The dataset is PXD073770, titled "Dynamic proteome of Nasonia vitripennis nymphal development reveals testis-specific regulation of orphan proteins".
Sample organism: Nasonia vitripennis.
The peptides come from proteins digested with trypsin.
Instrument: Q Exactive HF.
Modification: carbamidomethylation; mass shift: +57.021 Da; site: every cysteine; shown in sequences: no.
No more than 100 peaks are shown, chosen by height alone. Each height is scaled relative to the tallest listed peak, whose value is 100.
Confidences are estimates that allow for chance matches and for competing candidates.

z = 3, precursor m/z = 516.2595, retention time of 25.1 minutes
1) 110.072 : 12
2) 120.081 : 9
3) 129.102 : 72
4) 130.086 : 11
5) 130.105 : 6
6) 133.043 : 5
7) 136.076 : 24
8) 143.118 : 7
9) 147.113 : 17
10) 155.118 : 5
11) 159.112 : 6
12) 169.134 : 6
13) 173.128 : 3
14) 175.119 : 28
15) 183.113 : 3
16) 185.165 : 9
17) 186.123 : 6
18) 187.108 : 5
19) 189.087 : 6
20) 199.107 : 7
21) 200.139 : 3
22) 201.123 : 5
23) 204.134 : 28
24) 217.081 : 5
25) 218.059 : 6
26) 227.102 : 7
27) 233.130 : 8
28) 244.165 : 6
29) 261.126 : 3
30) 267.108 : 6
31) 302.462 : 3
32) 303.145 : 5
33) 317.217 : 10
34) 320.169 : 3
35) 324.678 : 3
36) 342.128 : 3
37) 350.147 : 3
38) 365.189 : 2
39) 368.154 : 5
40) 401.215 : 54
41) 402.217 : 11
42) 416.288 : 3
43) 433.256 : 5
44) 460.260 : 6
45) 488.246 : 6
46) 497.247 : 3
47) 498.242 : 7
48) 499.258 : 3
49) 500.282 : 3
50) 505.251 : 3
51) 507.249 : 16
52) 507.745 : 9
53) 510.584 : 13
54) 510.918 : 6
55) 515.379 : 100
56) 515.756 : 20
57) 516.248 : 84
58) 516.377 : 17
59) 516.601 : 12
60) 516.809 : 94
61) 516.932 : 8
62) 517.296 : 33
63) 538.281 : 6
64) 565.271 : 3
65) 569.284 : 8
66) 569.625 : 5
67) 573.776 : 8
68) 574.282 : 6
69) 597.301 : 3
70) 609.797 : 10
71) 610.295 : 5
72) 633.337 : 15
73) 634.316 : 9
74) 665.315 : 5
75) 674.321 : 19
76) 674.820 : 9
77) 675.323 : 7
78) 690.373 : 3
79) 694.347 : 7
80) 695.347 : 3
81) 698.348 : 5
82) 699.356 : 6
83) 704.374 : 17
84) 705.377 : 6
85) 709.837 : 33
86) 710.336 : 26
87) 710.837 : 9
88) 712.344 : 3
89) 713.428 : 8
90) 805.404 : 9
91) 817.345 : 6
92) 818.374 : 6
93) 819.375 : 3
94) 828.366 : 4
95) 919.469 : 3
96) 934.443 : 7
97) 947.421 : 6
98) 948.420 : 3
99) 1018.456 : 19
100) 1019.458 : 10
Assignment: KAEGFDRNLDPER [near certain]
Modified residues: none
Chemical formula: C65H103N21O23
Intensity explained: 23%
Backbone bonds with an ion: 5 of 12
Protein match: Heterochromatin protein 1 (100113560, A0A7M7GFS1)
Position in protein: 108-120
Taxon: Nasonia vitripennis
Precursor neutral mass: 1545.757 Da
Order not shown by the fragments: G4-D10, P11-E12
What each peak is: 120.081 (immonium F) | 175.119 (y1) | 183.113 (b2-NH3) | 200.139 (b2) | 342.128 (internal-DPE) | 401.215 (y3) | 402.217 (y3 M+1) | 510.584 (precursor-NH3 3+) | 510.918 (precursor-NH3 3+ M+1) | 565.271 (b10-NH3 2+) | 573.776 (b10 2+) | 574.282 (b10 2+ M+1) | 609.797 (y10 2+) | 610.295 (y10 2+ M+1) | 665.315 (y11-H2O 2+) | 674.321 (y11 2+) | 674.820 (y11 2+ M+1) | 675.323 (y11 2+ M+2) | 709.837 (y12 2+) | 710.336 (y12 2+ M+1) | 710.837 (y12 2+ M+2)